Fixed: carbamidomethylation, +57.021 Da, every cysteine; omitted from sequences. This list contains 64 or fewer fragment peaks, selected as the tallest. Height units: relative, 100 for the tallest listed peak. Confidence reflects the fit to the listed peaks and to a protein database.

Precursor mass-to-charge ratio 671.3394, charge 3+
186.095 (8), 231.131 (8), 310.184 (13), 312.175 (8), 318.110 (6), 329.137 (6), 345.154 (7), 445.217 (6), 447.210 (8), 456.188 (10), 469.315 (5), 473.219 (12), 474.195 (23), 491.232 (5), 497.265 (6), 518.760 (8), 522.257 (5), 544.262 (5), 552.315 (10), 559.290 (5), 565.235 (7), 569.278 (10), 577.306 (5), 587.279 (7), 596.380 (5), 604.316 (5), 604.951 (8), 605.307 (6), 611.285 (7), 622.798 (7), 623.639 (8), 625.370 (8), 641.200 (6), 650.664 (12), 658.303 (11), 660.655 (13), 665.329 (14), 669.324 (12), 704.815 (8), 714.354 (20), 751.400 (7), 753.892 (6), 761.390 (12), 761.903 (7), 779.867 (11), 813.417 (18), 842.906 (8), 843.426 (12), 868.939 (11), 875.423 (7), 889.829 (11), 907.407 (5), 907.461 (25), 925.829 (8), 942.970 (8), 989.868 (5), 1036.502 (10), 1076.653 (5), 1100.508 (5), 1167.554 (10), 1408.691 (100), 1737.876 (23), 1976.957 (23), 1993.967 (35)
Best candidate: QFNTIAGLMEGTARPDYK
Confidence in the match: 0.90
Modifications: none; Chemical formula: C88H138N24O28S; Calculated mass: 2010.9833 Da; Explained intensity: 41%; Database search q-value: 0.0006; Order taken from the database: Q1-F2, N3-T4, G7-L8, G11-R14, P15-K18
Assigned peaks:
* 1408.691 = y13
* 907.461 = y8
* 474.195 = b4-NH3
* 714.354 = b7-H2O
* 665.329 = precursor-H2O^3+
* 669.324 = y12^2+
* 473.219 = b4-H2O
* 761.390 = y14^2+
* 868.939 = y16^2+
* 1167.554 = y10
* 1036.502 = y9
* 518.760 = y9^2+
* 842.906 = b16-H2O^2+
* 587.279 = b5-NH3
* 318.110 = MEG internal
* 522.257 = y4
* 491.232 = b4
* 604.316 = b5

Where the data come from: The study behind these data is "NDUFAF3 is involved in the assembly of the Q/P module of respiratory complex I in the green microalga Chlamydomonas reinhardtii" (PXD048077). Taxonomy: Chlamydomonas reinhardtii. Conditions of this sample: material: purified mitochondria; extract: immunoprecipitation eluate. Proteins were subjected to digestion with trypsin. What were the spectra measured on? Q Exactive.